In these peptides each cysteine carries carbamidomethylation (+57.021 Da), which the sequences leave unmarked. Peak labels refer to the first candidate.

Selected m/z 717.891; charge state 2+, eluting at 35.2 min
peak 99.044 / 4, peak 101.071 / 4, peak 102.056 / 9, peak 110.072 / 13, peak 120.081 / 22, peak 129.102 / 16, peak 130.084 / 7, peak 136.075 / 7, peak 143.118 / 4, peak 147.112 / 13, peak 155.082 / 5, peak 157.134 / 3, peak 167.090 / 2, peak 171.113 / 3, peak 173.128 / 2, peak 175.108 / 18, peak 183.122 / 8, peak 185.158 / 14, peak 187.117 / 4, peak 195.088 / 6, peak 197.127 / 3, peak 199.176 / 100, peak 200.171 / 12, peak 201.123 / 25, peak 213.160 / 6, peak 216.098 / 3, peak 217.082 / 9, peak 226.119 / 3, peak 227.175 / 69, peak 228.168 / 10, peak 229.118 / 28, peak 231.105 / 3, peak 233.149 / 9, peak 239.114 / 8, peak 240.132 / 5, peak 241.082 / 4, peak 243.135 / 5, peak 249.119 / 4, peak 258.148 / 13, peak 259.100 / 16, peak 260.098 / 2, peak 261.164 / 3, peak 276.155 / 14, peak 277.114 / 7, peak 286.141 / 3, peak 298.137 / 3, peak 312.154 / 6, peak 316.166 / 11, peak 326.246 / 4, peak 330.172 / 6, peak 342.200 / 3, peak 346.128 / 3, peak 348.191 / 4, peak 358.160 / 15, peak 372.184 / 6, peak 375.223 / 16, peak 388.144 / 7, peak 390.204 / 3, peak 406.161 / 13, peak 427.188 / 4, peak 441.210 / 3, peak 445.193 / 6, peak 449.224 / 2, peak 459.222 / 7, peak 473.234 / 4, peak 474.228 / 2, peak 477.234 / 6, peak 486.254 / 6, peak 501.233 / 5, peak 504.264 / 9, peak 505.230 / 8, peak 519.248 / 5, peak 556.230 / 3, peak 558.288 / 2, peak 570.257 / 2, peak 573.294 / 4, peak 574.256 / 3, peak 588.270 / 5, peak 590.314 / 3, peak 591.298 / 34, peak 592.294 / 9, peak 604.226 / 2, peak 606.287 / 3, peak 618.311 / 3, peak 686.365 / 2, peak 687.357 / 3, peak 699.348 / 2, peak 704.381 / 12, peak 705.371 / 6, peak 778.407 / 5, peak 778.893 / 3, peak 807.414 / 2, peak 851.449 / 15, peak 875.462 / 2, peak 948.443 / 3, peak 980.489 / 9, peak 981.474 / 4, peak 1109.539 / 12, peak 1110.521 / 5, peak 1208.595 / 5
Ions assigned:
ion	m/z
immonium E	102.056
immonium F	120.081
y1-H2O	129.102
y1-NH3	130.084
y1	147.112
b2	227.175
y2	276.155
b3	326.246
internal LVE	342.200
internal FIS	348.191
internal VEE	358.160
y3	375.223
internal EFI	390.204
internal EEF	406.161
internal SEVE	445.193
internal EFIS	477.234
y4-H2O	486.254
y4	504.264
internal VEEF	505.230
internal EEFI	519.248
y5	591.298
y6-H2O	686.365
y6-NH3	687.357
y6	704.381
y7	851.449
y8	980.489
y9	1109.539
y10	1208.595
Likeliest peptide: LLVEEFISEVEK (0.99)
Modifications: none | Formula: C66H107N13O22 | Calculated mass: 1433.7654 Da | Matched intensity: 40% | Bonds covered: 10 of 11 | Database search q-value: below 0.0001 | Protein: Interphotoreceptor matrix proteoglycan 2 (Impg2, Q80XH2) | Residues: 264-275 | Order taken from the database: none

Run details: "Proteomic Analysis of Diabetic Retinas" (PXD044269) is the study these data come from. The sample was taken from Mus musculus. The sample: strain: C57BL/6J; material: retina; extract: global proteome (no glycan enrichment). Peptides were generated by digestion with trypsin. Source instrument: LTQ Orbitrap Velos.